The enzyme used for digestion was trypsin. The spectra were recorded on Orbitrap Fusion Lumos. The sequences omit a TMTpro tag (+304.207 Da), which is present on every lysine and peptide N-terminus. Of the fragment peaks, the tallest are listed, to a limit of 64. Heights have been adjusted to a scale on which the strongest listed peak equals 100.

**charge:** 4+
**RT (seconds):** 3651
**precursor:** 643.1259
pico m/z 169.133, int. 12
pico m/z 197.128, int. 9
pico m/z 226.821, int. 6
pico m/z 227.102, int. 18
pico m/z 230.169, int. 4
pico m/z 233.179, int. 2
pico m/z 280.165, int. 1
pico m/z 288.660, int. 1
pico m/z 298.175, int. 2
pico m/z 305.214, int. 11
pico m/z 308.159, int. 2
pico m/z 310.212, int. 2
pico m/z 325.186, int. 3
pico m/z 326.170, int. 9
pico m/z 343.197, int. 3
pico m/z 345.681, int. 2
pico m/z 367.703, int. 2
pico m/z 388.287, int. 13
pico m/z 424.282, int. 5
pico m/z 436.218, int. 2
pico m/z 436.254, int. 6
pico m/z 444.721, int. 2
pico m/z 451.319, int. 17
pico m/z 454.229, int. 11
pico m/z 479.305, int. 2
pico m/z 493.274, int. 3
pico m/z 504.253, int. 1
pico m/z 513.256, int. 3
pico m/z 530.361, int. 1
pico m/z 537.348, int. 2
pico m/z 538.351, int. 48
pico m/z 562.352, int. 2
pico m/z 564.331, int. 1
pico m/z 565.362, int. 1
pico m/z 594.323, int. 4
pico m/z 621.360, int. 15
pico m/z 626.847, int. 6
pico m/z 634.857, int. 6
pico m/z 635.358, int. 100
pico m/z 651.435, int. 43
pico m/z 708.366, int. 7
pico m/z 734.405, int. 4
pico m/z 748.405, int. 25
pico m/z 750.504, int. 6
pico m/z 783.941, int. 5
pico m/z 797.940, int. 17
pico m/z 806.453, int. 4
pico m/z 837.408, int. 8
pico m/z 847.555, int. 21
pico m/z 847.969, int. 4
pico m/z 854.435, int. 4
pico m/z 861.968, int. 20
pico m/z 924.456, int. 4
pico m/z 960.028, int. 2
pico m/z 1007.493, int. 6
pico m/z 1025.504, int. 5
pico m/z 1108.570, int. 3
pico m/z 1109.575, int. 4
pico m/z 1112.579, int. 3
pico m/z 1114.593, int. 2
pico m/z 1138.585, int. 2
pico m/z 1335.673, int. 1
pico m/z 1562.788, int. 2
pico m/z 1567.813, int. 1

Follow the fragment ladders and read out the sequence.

For precursor m/z 643.1259 and charge 4+: neutral mass 2568.474 Da.

Starting from water plus a proton (19.018), the y series reads from the C-terminus:
y1 451.319: +432.301 = K(+304.21)
y2 538.351: +87.032 = S
y3 651.435: +113.084 = L/I
y4 750.504: +99.069 = V
y5 847.555: +97.051 = P
Step from the last y ion to MH+: 1721.93 = a gap of unknown composition

b series from the N-terminal end, starting value H+ (1.007):
b1 436.254: +435.247 = M with the terminal +304.21
b2 493.274: +57.020 = G
b3 594.323: +101.049 = T
b4 708.366: +114.043 = N
b5 837.408: +129.042 = E

Joining the ladders at b 837.408 and y 847.555: 885.53 = a gap of unknown composition

Putting the steps together: MGTNE[885.53]PVLSK. This is not a full sequence. Any L could be I.

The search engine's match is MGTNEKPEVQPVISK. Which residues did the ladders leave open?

885.53: K[TMTpro]PEVQ, 885.524 by calculation
Calculated mass 2568.477 Da; observed 2568.474 Da.

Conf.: firm, 99%
Peak assignments: 169.133 internal PV-CO, 197.128 internal PV, 227.102 internal PE, 305.214 tag ion, 308.159 internal PEV-H2O, 310.212 internal PVI, 325.186 internal VQP, 326.170 internal PEV, 424.282 y5++, 436.254 b1, 451.319 y1, 454.229 internal PEVQ, 479.305 y6-H2O++, 493.274 b2, 530.361 internal KP, 538.351 y2, 562.352 internal EK, 594.323 b3, 626.847 b6-NH3++, 635.358 b6++, 651.435 y3, 708.366 b4, 748.405 b8++, 750.504 y4, 797.940 b9++, 837.408 b5, 847.555 y5, 861.968 b10++, 960.028 b12++